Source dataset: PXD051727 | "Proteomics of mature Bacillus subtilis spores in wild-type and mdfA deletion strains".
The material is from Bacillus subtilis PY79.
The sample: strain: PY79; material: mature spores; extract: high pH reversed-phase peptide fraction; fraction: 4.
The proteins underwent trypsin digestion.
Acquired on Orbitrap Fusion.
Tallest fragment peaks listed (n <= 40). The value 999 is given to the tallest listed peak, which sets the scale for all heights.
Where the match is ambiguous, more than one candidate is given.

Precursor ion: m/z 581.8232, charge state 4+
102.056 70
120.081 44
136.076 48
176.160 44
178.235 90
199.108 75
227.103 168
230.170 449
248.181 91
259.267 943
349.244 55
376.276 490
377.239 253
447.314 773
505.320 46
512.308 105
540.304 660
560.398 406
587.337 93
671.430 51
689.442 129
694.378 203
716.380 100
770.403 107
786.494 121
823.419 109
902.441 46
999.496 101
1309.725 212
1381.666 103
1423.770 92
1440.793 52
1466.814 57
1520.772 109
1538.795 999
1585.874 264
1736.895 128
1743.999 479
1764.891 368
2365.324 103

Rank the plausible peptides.
(tmt)-FYPGEEK(tmt)NDPELAK(tmt) 99%

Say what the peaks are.
1538.795 (b(9)), 447.314 (y(2)), 540.304 (b(2)), 376.276 (y(1)), 230.170 (whole tag), 560.398 (y(3)), 1764.891 (b(11)), 377.239 (b(1)), 1309.725 (b(7)), 694.378 (b(4)), 227.103 (PE internal), 689.442 (y(4)), 1736.895 (a(11)), 786.494 (y(5)), 823.419 (b(5)), 1520.772 (b(9)-H2O), 512.308 (a(2)), 716.380 (EK(tmt)ND internal), 587.337 (K(tmt)ND internal), 1423.770 (b(8)), 199.108 (PE-CO internal), 102.056 (immonium E), 349.244 (a(1)), 671.430 (y(4)-H2O), 136.076 (immonium Y), 120.081 (immonium F)

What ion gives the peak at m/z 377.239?
m/z 377.239 represents b(1), namely the first residue (F), charge 1+.

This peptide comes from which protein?
Phosphoglycerate kinase (pgk, P40924), residues 119 to 132.